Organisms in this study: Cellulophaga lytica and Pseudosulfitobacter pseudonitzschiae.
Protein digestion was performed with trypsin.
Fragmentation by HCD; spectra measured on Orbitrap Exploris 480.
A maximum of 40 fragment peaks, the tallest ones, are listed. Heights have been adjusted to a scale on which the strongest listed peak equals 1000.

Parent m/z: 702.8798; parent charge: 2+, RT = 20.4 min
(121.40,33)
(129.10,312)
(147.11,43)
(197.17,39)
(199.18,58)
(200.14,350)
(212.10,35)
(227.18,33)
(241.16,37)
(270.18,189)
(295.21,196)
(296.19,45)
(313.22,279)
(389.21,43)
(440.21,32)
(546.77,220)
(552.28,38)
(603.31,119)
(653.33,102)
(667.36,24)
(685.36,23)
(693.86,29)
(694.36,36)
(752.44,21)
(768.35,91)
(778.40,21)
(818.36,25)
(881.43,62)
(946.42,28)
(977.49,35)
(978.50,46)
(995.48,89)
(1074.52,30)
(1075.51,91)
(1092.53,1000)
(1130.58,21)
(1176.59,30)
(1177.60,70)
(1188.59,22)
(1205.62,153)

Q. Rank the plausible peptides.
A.
1) AKLPNLDTYNQK (confidence 99%)

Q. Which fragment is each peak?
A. y1 +K (147.11) | y3 +NQ (389.21) | y4 +Y (552.28) | y5 +T (653.33) | y6 +D (768.35) | y7 +L (881.43) | y8 +N (995.48) | y9 +P (1092.53) | y9(2+) (546.77) | y10 +L (1205.62) | y10(2+) (603.31) | y11(2+) +K (667.36) | b2 +AK (200.14) | b3 +L (313.22) | b7 (752.44) | b10 +TYN (1130.58) | y1-H2O (129.10) | y9-H2O (1074.52) | y9-NH3 (1075.51) | y10-NH3 (1188.59) | b3-H2O (295.21) | b3-NH3 (296.19) | precursor-NH3(2+) (694.36) | int PN (212.10) | int PNLD (440.21)

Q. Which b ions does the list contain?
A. b2, b3, b7 and b10.

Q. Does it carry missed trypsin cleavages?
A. 1 found, after K2.